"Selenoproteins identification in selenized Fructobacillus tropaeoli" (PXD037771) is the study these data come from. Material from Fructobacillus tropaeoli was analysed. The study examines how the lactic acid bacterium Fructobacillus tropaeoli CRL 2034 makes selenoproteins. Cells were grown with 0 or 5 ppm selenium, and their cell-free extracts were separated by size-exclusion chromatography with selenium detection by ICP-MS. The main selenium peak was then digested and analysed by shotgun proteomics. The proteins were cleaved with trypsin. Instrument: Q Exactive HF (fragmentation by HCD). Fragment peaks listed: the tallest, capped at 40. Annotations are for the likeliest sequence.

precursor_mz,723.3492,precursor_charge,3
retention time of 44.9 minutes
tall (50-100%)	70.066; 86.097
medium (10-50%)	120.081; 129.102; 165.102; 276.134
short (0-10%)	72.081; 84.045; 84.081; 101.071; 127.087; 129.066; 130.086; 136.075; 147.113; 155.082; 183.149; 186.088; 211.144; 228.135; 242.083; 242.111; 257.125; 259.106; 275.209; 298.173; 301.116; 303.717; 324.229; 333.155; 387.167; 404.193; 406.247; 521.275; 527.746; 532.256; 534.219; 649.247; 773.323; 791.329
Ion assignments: y1 147.113 | y2 275.209 | y3 406.247 | y4 521.275 | y9 2+ 527.746 | b2 276.134 | b3 333.155 | b4 404.193 | b5 532.256 | b8 791.329 | y1-H2O 129.102 | y1-NH3 130.086 | b2-NH3 259.106 | b4-NH3 387.167 | b8-H2O 773.323 | int. PG-CO 127.087 | int. GA 129.066 | int. PG 155.082 | int. PL-CO 183.149 | int. QG 186.088 | int. PL 211.144 | int. QGA 257.125 | int. SPL 298.173 | int. QGD 301.116 | int. PLL 324.229 | int. PGSYE 534.219 | int. PGSYED 649.247 | immonium P 70.066 | immonium E-H2O 84.045 | immonium K-NH3 84.081 | immonium L/I 86.097 | immonium Q 101.071 | immonium F 120.081 | immonium Y 136.075
Matches:
1. FQGAQGDSPLLPGSYEDMKK [confident]
Intensity explained: 91%; Bonds covered: 10 of 19; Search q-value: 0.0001; From protein: Broad specificity phosphatase PhoE (PhoE) (FTRO_0012160, A0A3F3GWN5); Measured neutral mass: 2167.026 Da; Order not fixed by the main ion series: F1-Q2, G6-S8, P9-L11, P12-E16